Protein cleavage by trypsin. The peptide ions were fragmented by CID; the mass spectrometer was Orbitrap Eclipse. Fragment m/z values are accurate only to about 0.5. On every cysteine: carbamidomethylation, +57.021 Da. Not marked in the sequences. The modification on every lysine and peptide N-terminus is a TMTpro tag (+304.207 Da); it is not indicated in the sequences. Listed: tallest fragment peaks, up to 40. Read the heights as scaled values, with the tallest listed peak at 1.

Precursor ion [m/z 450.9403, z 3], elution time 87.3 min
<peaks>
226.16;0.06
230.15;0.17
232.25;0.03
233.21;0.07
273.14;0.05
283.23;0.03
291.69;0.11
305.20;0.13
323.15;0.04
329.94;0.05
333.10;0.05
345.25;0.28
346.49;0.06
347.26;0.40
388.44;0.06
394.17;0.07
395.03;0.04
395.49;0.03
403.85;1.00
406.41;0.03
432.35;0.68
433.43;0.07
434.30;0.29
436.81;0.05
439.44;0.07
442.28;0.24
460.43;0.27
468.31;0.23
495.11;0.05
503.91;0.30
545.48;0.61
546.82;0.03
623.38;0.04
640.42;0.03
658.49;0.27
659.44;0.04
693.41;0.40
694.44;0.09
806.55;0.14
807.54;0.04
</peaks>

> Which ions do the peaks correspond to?
- 345.25: y(3) +GIR
- 432.35: y(4) +S
- 545.48: y(5) +L
- 273.14: y(5)(2+)
- 658.49: y(6) +L
- 329.94: y(6)(2+)
- 442.28: y(8)(2+) +PQ
- 468.31: b(1) +Y
- 693.41: b(3) +PQ
- 347.26: b(3)(2+)
- 806.55: b(4) +L
- 403.85: b(4)(2+)
- 460.43: b(5)(2+) +L
- 503.91: b(6)(2+) +S
- 640.42: y(6)-H2O
- 433.43: y(4) iso1
- 659.44: y(6) iso1
- 694.44: b(3) iso1
- 807.54: b(4) iso1

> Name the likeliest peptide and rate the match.
1. YPQLLSGIR (prob. 99%)

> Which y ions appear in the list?
y3, y4, y5, y6 and y8.

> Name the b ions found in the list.
b1, b3, b4, b5 and b6.